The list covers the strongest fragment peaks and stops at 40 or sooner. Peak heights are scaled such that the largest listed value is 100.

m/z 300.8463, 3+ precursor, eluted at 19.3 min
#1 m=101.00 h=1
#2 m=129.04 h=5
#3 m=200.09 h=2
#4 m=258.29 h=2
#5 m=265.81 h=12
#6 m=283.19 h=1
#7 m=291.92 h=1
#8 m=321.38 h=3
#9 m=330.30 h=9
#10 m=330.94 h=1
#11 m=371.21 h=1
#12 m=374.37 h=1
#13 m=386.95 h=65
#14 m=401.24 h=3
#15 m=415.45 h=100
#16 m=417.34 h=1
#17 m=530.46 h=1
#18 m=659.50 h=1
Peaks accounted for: 129.04 is b2 | 265.81 is y4(2+) | 321.38 is y5-H2O(2+) | 330.30 is y5(2+) | 371.21 is b4 | 386.95 is y6(2+) | 415.45 is y7(2+) | 417.34 is y3 | 659.50 is y5
Proposed peptide: AGIEINRK
Estimated probability: 99%
Modifications: none; Formula: C38H69N13O12; Precursor error: -2.0 ppm; Intensity explained: 93%; Bonds covered: 5 of 7; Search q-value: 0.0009; Protein match: Large ribosomal subunit protein bL20 (rplT, Q8AAN9); Location: 86-93; Measured neutral mass: 899.517 Da; Order taken from the database: N6-K8

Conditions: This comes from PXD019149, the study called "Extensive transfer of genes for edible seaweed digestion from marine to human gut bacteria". Species: Bacteroides thetaiotaomicron. Sample conditions: strain: 3731. Peptides were generated by digestion with trypsin. Fragmentation: CID; instrument: LTQ Orbitrap Classic. Fragment tolerance: 0.5 m/z.